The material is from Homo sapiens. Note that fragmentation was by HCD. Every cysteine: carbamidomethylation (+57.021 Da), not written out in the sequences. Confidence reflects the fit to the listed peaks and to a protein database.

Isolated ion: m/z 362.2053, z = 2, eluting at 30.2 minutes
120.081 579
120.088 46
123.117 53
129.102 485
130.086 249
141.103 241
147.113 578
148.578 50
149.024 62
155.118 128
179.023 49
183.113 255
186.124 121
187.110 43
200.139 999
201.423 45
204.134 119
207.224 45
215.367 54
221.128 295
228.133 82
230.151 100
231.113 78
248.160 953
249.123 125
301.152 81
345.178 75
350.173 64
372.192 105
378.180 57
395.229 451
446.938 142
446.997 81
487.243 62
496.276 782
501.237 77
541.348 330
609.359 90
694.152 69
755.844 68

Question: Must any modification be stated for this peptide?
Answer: No modifications to list.

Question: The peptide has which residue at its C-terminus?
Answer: That is lysine (K).

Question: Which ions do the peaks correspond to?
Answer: y1 (147.113) | y2 (248.160) | y3 (395.229) | y4 (496.276) | y5 (609.359) | b2 (228.133) | y1-18 (129.102) | y1-17 (130.086) | y2-18 (230.151) | a2 (200.139) | internal TF-28 (221.128) | internal TF-18 (231.113) | internal TF (249.123) | internal TFT (350.173) | imm F (120.081)

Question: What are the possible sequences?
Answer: NLTFTK
Match confidence: 99%
Runners-up: n/a

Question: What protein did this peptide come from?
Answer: Lysosome-associated membrane glycoprotein 3 (LAMP3, Q9UQV4), residues 291 to 296; number of other genes with the same peptide: 1.